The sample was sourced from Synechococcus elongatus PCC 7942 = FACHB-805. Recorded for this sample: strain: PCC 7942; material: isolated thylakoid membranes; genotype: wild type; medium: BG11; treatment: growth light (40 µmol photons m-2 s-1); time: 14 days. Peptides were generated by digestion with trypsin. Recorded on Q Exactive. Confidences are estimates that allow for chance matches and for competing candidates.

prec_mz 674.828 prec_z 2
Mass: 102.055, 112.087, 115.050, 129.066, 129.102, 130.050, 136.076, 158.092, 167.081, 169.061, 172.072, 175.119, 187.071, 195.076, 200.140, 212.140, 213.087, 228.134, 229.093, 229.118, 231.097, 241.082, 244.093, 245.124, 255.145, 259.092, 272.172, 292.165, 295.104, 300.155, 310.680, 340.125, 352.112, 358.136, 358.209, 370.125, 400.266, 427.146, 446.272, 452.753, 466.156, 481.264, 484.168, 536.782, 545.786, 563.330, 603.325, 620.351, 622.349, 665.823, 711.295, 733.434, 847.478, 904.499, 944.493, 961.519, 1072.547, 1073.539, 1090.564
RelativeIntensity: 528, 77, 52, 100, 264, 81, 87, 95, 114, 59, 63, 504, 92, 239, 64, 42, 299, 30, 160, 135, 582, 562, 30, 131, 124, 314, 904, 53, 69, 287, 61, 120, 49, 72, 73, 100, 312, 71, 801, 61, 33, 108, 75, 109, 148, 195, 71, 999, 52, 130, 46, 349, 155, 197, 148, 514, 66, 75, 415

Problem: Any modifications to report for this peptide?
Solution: Nope.

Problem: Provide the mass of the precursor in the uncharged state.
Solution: Result 1347.641 Da; calc: (m/z − 1.00728) × 2.

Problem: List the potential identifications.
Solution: EEEGGNLGYKPR
Confidence: 0.99

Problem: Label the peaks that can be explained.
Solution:
| m/z | ion |
|---|---|
| 102.055 | a1 |
| 112.087 | imm(R-NH3) |
| 115.050 | int(GG) |
| 136.076 | imm(Y) |
| 158.092 | y1-NH3 |
| 169.061 | int(EG-H2O) |
| 172.072 | int(GN) |
| 175.119 | y1 |
| 187.071 | int(EG) |
| 200.140 | int(NL-CO) |
| 228.134 | int(NL) |
| 229.093 | int(GGN) |
| 231.097 | a2 |
| 241.082 | b2-H2O |
| 244.093 | int(EGG) |
| 255.145 | y2-NH3 |
| 259.092 | b2 |
| 272.172 | y2 |
| 292.165 | int(YK) |
| 358.136 | int(EGGN) |
| 370.125 | b3-H2O |
| 400.266 | y3 |
| 427.146 | b4-H2O |
| 452.753 | y8++ |
| 481.264 | y9++ |
| 484.168 | b5-H2O |
| 536.782 | y10-H2O++ |
| 545.786 | y10++ |
| 563.330 | y4 |
| 603.325 | y5-NH3 |
| 620.351 | y5 |
| 665.823 | precursor-H2O++ |
| 711.295 | b7-H2O |
| 733.434 | y6 |
| 847.478 | y7 |
| 904.499 | y8 |
| 944.493 | y9-NH3 |
| 961.519 | y9 |
| 1072.547 | y10-H2O |
| 1073.539 | y10-NH3 |
| 1090.564 | y10 |

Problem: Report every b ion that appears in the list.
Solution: b2.

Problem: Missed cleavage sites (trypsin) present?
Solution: No, none.